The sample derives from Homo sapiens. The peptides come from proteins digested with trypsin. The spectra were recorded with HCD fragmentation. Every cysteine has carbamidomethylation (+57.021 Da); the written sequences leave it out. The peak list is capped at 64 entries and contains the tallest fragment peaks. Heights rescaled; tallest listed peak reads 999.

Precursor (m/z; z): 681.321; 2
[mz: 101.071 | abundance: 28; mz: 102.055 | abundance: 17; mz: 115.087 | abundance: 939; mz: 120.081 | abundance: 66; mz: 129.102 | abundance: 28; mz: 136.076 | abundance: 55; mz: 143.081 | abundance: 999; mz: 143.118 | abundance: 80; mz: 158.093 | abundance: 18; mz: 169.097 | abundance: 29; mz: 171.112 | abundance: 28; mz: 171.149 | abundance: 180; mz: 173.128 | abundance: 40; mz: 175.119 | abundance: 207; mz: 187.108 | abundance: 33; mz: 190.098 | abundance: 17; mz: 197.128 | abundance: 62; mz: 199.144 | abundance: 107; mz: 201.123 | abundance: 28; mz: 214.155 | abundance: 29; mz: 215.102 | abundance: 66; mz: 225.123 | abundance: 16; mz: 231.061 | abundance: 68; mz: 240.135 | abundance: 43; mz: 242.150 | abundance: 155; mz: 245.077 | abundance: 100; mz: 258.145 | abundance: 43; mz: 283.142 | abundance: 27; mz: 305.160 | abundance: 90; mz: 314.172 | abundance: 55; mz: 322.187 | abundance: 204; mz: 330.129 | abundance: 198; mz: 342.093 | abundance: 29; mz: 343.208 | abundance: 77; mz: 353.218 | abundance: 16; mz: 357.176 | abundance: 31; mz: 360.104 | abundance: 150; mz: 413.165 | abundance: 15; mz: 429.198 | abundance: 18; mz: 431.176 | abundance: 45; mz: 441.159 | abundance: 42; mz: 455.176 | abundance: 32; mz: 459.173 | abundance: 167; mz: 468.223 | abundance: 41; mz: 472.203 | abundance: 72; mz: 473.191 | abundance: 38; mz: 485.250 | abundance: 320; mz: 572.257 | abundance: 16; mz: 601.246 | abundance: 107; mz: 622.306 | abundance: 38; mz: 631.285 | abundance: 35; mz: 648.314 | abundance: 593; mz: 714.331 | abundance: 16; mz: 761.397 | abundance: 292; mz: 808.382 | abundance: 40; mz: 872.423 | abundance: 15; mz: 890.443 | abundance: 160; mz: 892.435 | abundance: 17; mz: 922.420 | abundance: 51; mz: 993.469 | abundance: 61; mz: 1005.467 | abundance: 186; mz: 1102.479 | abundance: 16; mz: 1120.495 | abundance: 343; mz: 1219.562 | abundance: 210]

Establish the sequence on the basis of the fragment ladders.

From precursor m/z 681.321 and charge 2+, the neutral mass comes to 1360.627 Da.

Start at 19.018 (water plus a proton) and follow the y series from the C-terminus:
y1 175.119: +156.101 = R
y2 322.187: +147.068 = F
y3 485.250: +163.063 = Y
y4 648.314: +163.064 = Y
y5 761.397: +113.083 = L/I
y6 890.443: +129.046 = E
y7 1005.467: +115.024 = D
y8 1120.495: +115.028 = D
y9 1219.562: +99.067 = V
The gap from the last y ion to the whole peptide (MH+) is 142.07, which corresponds to a mass that would fit A + A

b ions, from the N-terminus, starting at a proton (1.007):
b ion 143.081: +142.074 = a mass that would fit A + A
b ion 242.150: +99.069 = V
b ion 357.176: +115.026 = D
b ion 472.203: +115.027 = D
b ion 601.246: +129.043 = E
b ion 714.331: +113.085 = L/I

Partial sequence: [gap 142.074]VDDELYYFR. L = Leu or Ile.

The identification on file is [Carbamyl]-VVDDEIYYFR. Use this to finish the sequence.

142.074 = [Carbamyl]-V (calculated 142.074)
The whole peptide comes to 1360.630 Da, against 1360.627 measured.

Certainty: 0.99
Fragment annotation: 143.081 is b1; 115.087 is a1; 648.314 is y4; 1120.495 is y8; 485.250 is y3; 761.397 is y5; 1219.562 is y9; 175.119 is y1; 322.187 is y2; 330.129 is VDD internal; 1005.467 is y7; 459.173 is VDDE internal; 890.443 is y6; 242.150 is b2; 360.104 is DDE internal; 601.246 is b5; 245.077 is DE internal; 305.160 is y2-NH3; 472.203 is b4; 231.061 is DD internal; 120.081 is immonium F; 215.102 is VD internal; 136.076 is immonium Y; 468.223 is y3-NH3; 473.191 is DDEI internal; 631.285 is y4-NH3; 187.108 is VD-CO internal; 357.176 is b3; 342.093 is DDE-H2O internal; 214.155 is a2; 158.093 is y1-NH3; 102.055 is immonium E; 1102.479 is y8-H2O; 714.331 is b6; 872.423 is y6-H2O